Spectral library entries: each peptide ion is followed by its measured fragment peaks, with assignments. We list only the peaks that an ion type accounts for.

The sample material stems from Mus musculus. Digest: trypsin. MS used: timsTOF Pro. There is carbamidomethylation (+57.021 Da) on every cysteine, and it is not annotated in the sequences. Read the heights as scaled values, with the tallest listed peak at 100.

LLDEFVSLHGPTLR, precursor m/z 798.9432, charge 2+
[358.162,1] internal LDE
[471.244,2] b4
[505.230,1] internal LDEF
[543.325,6] y5
[590.318,2] a5
[618.314,2] b5
[680.384,6] y6
[717.380,1] b6
[793.463,4] y7
[804.415,2] b7
[880.498,10] y8
[979.574,6] y9
[1054.561,3] b9
[1126.636,2] y10
[1255.669,3] y11
[1370.718,9] y12
[1483.788,4] y13
[1596.873,100] p
ID confidence: firm, 99%

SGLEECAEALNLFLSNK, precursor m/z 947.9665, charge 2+
[348.187,3] y3
[387.192,2] b4
[461.270,7] y4
[488.234,2] a5
[498.221,3] b5-H2O
[516.229,5] b5
[591.322,1] y5-NH3
[608.341,6] y5
[676.259,6] b6
[721.424,5] y6
[747.298,6] b7
[819.404,3] y14(2+)
[835.472,9] y7
[876.342,6] b8
[938.962,1] p-H2O(2+)
[1019.579,6] y9
[1060.461,2] b10
[1148.627,4] y10
[1219.676,3] y11
[1379.721,2] y12
[1894.921,100] p
ID confidence: firm, 99%

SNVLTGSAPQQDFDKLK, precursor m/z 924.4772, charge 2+
[301.151,2] b3
[515.283,2] b5
[572.301,1] b6
[650.388,1] y5
[659.339,1] b7
[712.366,2] b8-H2O
[730.371,1] b8
[765.419,1] y6
[1118.583,5] y9
[1189.631,1] y10
[1333.678,2] y12
[1434.732,3] y13
[1547.808,3] y14
[1646.866,2] y15
[1847.954,100] p
ID confidence: firm, 99%

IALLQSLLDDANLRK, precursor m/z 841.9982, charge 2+
[298.213,3] b3
[411.296,2] b4
[426.271,2] internal ALLQ
[539.354,1] b5
[601.377,2] y5
[608.376,1] b6-H2O
[628.337,1] y11-NH3(2+)
[693.387,5] y12(2+)
[716.401,2] y6
[721.447,1] b7-H2O
[739.472,1] b7
[831.434,5] y7
[944.514,6] y8
[1057.601,3] y9
[1127.607,1] y10-NH3
[1144.633,6] y10
[1272.685,5] y11
[1498.847,6] y13
[1682.977,100] p
ID confidence: firm, 99%

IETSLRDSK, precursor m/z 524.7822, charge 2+
[234.143,3] y2
[243.134,3] b2
[344.181,2] b3
[395.212,2] y7-NH3(2+)
[459.234,8] y8-H2O(2+)
[488.244,2] y4-NH3
[601.324,2] y5-NH3
[618.354,5] y5
[705.388,28] y6
[788.420,6] y7-H2O
[806.436,100] y7
[815.426,21] b7
[902.462,4] b8
[935.480,71] y8
[1048.564,95] p
ID confidence: firm, 99%